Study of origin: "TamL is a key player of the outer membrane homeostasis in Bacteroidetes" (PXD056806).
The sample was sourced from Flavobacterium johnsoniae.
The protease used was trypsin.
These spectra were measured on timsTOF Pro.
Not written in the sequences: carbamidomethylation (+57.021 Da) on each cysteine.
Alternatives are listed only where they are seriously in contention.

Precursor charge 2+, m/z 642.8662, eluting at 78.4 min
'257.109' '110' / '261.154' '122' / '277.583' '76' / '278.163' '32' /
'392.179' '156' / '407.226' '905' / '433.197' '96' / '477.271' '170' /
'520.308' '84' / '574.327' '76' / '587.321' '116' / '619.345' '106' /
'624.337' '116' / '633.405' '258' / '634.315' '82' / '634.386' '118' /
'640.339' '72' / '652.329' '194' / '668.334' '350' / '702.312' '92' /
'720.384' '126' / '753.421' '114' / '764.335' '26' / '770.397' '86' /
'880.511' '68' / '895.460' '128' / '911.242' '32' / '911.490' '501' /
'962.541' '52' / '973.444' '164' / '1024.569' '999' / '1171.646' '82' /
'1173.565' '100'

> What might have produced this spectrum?
IFLDYLIYPK
Assignment confidence: firm

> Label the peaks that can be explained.
int LDY 392.18, y3 407.23, y4 520.31, a5 624.34, y5 633.41, b5-H2O 634.32, b5 652.33, y7 911.49, y8 1024.57, y9 1171.65

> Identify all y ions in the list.
y3, y4, y5, y7, y8 and y9.

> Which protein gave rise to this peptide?
Phosphoglycerol transferase MdoB (SAMN05444388_102605, A0A1M5JMP2), residues 115 to 124; number of other genes with the same peptide: 1.

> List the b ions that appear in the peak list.
b5.